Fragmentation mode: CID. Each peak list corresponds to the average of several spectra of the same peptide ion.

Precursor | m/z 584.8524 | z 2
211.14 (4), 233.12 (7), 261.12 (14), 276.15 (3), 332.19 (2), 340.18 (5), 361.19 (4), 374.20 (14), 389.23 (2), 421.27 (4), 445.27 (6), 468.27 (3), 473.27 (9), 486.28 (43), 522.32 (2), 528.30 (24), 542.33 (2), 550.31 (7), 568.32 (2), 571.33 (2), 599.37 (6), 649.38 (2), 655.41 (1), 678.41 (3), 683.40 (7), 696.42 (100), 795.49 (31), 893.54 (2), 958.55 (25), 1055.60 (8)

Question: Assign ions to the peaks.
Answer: 276.15 = y2+, 389.23 = y3+, 486.28 = y4+, 599.37 = y5+, 696.42 = y6+, 795.49 = y7+, 958.55 = y8+, 1055.60 = y9+, 528.30 = y9++, 211.14 = b2+, 374.20 = b3+, 473.27 = b4+, 683.40 = b6+, 893.54 = b8+, 468.27 = y4-H2O+, 678.41 = y6-H2O+, 445.27 = a4+, 655.41 = a6+, 233.12 = int PY-CO, 261.12 = int PY, 340.18 = int PLE, 421.27 = int PLPL, 550.31 = int PLPLE

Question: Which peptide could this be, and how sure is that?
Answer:
1. LPYVPLPLEK (99%)

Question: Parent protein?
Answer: 4-hydroxy-tetrahydrodipicolinate synthase, chloroplastic (P26259), residues 335 to 344.

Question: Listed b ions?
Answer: b2, b3, b4, b6 and b8.

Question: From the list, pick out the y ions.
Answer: y2, y3, y4, y5, y6, y7, y8 and y9.